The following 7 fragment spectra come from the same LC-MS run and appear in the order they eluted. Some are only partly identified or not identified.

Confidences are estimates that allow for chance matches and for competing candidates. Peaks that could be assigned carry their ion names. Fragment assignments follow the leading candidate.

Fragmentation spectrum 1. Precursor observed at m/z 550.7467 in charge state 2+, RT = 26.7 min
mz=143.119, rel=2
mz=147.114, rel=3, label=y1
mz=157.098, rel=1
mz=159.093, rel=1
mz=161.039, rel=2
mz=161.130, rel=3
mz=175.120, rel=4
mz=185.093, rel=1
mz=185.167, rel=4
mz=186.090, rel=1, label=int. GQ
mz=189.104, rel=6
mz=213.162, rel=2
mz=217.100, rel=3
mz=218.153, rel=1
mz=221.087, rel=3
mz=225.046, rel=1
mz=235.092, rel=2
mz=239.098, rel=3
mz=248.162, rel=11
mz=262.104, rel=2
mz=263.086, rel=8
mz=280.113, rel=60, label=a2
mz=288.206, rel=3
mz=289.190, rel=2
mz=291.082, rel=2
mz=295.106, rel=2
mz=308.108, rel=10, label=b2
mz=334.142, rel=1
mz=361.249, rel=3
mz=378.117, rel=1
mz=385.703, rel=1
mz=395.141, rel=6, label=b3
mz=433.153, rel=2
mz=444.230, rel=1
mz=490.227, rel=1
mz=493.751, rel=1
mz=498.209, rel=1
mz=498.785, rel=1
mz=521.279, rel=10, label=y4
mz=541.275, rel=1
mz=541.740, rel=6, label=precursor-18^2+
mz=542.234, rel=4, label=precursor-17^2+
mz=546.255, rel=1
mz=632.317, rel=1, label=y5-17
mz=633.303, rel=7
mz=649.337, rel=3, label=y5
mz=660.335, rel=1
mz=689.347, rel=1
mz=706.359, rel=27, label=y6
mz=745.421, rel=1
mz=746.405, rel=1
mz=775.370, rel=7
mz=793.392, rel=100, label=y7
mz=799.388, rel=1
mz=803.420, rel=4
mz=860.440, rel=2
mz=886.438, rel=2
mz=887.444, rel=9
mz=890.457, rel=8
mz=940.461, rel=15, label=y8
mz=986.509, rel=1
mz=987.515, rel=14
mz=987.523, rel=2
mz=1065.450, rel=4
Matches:
1. C(+57.02)FSGQC(+71.04)ISK (70%)

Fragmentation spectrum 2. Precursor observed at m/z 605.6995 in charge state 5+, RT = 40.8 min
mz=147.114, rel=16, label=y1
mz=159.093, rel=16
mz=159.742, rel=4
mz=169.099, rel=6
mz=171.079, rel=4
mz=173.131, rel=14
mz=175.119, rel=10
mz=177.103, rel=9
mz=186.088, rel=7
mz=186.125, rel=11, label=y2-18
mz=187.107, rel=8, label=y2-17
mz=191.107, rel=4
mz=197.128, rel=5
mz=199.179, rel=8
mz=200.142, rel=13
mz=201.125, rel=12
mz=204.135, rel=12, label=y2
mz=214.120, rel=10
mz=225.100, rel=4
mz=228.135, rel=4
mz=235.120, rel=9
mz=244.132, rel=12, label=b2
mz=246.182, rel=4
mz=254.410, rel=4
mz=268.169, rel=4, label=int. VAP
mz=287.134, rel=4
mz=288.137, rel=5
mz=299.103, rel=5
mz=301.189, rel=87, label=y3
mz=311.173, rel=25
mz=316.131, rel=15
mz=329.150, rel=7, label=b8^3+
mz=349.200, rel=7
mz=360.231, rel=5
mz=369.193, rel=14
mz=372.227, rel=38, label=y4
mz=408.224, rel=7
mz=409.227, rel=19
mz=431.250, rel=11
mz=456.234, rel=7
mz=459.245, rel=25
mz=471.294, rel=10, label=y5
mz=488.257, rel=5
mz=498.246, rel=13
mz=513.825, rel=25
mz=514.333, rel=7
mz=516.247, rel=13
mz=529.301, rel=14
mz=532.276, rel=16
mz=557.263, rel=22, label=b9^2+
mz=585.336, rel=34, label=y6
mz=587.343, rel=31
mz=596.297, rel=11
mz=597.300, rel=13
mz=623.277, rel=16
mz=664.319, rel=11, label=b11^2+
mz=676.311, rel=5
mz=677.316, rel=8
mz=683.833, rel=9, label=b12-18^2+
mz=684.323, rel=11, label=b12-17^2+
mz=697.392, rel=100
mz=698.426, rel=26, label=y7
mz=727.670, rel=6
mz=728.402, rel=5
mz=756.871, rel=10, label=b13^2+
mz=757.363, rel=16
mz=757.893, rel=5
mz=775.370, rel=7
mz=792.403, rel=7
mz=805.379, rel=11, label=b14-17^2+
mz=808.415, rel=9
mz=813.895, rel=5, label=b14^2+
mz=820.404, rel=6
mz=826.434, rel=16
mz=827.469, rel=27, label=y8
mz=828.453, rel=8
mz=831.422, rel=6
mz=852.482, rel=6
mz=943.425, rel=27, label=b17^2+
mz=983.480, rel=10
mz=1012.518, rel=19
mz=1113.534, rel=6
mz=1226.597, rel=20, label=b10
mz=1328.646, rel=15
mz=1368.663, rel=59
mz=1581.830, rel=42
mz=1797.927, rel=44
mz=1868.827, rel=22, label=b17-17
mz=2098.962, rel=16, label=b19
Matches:
1. KN(+0.98)HKEEMSQLTGQNSGDVNVEINVAPGK (85%)
2. KNHKEEMSQ(+0.98)LTGQNSGDVNVEINVAPGK (10%)

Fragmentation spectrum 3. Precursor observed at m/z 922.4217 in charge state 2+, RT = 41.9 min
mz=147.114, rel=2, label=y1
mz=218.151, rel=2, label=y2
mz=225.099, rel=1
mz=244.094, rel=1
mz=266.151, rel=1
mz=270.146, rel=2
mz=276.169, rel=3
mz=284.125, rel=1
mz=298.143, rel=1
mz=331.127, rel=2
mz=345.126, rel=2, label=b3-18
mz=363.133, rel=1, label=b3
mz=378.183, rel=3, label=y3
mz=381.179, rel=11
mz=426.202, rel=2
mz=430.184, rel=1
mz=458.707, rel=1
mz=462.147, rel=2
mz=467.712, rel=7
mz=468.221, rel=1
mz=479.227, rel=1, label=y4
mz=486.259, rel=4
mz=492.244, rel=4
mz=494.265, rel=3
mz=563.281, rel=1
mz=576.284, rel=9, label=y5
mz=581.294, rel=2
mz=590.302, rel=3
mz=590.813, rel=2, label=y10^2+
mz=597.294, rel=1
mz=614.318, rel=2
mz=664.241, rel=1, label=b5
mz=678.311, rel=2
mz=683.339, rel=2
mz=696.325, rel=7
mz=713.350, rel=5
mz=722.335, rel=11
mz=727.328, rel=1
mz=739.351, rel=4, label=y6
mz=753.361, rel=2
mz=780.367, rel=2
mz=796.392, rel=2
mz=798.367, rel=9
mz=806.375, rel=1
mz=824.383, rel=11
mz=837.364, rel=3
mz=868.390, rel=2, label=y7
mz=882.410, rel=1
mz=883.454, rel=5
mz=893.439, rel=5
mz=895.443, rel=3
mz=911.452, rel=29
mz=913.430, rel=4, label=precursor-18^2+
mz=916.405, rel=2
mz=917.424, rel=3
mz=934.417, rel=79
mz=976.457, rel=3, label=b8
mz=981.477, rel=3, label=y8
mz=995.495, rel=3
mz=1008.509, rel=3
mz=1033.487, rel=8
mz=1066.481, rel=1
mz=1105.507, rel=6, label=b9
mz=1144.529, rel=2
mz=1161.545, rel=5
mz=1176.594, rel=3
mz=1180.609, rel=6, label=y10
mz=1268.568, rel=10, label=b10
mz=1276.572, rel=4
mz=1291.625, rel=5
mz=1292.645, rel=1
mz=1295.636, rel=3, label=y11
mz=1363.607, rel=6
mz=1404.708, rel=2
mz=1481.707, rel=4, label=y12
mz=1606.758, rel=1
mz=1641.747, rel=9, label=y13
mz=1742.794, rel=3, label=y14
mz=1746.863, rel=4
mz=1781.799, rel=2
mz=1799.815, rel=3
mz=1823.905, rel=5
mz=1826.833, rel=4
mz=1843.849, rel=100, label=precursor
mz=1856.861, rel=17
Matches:
1. TTC(+57.02)WDGK(+14.02)LEYPTC(+57.02)AK (85%)

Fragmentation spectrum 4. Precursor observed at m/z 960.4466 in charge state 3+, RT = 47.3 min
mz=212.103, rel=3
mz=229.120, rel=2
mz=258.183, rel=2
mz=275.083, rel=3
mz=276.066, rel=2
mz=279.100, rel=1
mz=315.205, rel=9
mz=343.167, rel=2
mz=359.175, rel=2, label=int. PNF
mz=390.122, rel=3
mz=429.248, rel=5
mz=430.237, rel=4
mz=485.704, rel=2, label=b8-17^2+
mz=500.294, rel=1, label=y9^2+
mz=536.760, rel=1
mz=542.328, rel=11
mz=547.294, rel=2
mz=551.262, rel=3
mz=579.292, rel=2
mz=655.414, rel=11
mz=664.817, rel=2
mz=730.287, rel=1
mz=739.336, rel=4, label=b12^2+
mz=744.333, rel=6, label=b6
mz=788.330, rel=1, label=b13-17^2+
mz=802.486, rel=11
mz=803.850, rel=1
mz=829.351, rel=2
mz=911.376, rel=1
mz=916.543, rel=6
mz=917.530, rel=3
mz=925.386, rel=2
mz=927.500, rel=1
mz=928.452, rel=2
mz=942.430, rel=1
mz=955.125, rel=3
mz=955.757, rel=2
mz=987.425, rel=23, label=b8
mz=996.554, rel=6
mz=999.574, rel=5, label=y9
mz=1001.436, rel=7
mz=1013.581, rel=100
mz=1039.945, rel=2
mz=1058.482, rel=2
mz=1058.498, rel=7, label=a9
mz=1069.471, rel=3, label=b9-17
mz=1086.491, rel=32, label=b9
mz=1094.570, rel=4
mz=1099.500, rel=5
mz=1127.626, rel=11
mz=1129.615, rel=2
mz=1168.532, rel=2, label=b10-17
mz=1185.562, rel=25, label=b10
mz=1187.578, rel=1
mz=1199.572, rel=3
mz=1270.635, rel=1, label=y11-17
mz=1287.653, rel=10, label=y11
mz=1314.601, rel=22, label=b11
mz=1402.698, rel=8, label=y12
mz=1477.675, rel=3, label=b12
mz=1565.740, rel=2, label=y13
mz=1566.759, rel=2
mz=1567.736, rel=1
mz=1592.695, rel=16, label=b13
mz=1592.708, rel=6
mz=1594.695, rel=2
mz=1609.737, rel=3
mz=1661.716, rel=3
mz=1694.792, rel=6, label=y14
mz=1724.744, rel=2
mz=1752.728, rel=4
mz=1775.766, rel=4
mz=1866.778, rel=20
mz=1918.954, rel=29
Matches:
1. KEEYGHNEVVEYDC(+71.04)NPNFIINGPK (40%)

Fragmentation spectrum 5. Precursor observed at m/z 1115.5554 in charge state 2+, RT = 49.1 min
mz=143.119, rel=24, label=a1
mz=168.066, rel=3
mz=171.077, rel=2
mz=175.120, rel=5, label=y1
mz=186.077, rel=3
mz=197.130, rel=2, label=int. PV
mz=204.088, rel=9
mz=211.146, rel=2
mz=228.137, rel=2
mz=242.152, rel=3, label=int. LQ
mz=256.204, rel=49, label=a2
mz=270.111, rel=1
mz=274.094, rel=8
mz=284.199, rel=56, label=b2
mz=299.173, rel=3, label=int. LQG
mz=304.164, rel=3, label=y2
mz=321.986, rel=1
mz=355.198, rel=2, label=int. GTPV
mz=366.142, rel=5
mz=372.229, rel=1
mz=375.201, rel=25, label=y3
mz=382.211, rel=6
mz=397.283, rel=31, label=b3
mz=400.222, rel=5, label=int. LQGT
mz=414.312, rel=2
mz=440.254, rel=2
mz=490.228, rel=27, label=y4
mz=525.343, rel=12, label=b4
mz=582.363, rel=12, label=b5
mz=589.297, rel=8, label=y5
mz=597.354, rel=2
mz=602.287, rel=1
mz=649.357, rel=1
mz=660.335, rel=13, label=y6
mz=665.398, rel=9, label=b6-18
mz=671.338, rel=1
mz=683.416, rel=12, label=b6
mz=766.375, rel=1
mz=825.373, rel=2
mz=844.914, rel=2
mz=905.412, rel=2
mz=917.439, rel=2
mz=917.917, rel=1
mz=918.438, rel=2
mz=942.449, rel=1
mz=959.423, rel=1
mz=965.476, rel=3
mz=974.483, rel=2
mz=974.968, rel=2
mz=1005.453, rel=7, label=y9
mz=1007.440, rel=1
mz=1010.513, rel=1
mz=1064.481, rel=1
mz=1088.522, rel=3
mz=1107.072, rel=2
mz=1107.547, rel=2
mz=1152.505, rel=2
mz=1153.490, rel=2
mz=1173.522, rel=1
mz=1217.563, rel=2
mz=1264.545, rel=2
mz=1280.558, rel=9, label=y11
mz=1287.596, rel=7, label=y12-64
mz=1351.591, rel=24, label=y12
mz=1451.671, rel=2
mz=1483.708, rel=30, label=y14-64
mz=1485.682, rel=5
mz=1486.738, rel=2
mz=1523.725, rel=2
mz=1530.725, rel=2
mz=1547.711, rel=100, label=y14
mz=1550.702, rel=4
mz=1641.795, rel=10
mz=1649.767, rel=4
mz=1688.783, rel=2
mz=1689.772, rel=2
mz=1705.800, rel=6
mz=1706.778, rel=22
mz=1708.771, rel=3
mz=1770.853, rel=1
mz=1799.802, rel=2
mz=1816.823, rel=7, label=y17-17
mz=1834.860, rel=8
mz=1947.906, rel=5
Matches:
1. (+57.02)-ILLQGTPVAQM(+15.99)TEDAVDAER (75%)

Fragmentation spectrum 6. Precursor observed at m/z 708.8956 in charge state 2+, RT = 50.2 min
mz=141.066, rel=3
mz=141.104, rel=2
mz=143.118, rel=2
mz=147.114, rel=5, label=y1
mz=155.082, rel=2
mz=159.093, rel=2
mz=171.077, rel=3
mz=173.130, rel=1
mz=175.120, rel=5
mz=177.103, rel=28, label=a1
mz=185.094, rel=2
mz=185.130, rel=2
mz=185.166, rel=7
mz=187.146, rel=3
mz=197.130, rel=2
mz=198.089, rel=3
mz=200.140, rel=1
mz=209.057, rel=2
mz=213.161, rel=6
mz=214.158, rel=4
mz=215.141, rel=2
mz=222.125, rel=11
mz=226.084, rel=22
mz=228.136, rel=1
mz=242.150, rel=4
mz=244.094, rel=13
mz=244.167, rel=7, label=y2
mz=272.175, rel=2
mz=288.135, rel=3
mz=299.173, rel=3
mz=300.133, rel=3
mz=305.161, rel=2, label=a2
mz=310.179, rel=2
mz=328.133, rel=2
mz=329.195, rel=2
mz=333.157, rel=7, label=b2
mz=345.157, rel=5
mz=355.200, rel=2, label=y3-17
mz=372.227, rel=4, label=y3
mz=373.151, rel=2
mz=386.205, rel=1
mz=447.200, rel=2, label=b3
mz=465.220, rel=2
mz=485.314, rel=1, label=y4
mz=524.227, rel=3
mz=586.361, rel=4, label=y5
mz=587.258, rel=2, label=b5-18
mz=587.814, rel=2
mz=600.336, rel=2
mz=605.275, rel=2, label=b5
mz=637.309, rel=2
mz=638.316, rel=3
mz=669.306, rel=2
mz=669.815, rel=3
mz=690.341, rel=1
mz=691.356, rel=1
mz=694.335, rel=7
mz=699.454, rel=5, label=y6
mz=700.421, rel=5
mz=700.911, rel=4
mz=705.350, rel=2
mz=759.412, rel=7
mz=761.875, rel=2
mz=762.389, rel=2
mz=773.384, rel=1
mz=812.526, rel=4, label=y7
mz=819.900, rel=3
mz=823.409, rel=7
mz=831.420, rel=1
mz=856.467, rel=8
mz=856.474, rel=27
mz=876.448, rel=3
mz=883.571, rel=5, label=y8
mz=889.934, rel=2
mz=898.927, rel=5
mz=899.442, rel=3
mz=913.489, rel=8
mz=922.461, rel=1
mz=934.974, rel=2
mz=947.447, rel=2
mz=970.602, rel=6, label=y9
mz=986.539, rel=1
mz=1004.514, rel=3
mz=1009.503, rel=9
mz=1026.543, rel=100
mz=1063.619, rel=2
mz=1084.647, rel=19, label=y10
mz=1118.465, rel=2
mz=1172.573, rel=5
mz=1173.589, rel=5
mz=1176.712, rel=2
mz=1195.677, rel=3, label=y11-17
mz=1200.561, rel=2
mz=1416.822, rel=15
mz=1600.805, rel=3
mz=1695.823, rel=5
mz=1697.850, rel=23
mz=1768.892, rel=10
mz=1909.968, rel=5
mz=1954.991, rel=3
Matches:
1. (+57.02)-FQNSAILTIQPK (75%)

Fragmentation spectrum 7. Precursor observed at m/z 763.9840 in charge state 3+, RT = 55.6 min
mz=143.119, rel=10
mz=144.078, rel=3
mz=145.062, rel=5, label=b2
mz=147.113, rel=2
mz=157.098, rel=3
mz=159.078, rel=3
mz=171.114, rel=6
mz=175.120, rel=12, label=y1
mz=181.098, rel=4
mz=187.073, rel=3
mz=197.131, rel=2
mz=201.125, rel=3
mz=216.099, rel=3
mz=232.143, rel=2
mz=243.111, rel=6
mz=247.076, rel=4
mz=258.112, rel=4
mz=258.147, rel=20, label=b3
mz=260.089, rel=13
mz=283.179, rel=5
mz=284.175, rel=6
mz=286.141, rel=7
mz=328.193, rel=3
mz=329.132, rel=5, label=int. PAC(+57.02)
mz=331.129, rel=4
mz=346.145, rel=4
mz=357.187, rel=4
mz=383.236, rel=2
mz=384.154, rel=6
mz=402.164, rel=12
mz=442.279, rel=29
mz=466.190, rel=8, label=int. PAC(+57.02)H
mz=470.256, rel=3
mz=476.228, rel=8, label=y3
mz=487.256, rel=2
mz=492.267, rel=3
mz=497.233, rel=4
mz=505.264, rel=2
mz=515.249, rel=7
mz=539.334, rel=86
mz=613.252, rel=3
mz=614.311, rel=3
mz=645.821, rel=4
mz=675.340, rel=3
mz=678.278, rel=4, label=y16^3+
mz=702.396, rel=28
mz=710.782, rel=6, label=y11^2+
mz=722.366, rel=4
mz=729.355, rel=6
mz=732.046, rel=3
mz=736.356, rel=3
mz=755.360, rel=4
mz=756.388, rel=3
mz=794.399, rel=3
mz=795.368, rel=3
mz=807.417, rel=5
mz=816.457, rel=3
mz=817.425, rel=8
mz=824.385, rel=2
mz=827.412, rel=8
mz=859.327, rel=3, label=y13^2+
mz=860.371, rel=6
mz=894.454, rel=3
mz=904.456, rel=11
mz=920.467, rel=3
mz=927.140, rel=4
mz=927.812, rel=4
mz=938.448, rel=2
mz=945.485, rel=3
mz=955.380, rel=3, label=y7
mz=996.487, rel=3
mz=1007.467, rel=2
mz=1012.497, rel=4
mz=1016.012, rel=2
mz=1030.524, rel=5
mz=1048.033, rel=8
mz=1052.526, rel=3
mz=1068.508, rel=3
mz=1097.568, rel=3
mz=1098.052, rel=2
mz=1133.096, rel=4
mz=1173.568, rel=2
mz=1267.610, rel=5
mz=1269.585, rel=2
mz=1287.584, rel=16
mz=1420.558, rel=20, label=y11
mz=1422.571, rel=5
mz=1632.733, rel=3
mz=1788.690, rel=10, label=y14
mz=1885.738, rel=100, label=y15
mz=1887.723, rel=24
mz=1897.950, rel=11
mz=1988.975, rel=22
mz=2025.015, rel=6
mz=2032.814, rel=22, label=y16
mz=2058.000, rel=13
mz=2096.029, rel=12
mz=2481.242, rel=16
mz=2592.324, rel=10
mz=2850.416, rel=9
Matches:
1. SGIFPAC(+57.02)HPC(+57.02)HAC(+57.02)FGDWDR (99%)

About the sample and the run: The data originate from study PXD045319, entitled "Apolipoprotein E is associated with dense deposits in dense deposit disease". Species sampled: Homo sapiens. Recorded for this sample: material: laser-microdissected glomeruli (FFPE kidney biopsy); clinical group: C3 glomerulonephritis. Proteins were cut into peptides with trypsin.